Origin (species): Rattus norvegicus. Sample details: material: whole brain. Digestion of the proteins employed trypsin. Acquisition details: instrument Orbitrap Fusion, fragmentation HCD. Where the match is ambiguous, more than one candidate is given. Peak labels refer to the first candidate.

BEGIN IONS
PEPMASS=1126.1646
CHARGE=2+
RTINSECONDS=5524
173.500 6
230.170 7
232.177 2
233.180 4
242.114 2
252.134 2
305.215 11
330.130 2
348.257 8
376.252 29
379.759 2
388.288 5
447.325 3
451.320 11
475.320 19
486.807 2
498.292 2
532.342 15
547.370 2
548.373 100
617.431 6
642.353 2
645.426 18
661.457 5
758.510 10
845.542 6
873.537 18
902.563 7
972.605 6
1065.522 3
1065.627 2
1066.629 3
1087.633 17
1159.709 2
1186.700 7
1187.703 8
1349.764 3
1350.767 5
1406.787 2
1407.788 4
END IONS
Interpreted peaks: 451.320 = y1 +K(tmtpro) | 548.373 = y2 +P | 661.457 = y3 +I | 845.542 = y5 +PS | 902.563 = y6 +G | 1065.627 = y7 +Y | 376.252 = b1 +(tmtpro)-A | 475.320 = b2 +V | 532.342 = b3 +G | 645.426 = b4 +L | 758.510 = b5 +L | 873.537 = b6 +D | 972.605 = b7 +V | 1087.633 = b8 +D | 1186.700 = b9 +V | 1349.764 = b10 +Y | 1406.787 = b11 +G | 348.257 = a1 | 447.325 = a2 | 617.431 = a4 | 242.114 = internal GPS | 330.130 = internal DVD | 305.215 = cleaved tag | 1066.629 = y7 isotope | 1187.703 = b9 isotope | 1350.767 = b10 isotope | 1407.788 = b11 isotope
Candidate peptides:
#1 (tmtpro)-AVGLLDVDVYGPSIPK(tmtpro)	99%
Modified residues: a TMTpro tag on the N-terminus and a TMTpro tag on K16 | Elemental formula: C92[13C]14H173N19[15N]4O29 | Matched intensity: 88% | Order not fixed by the main ion series: P12-S13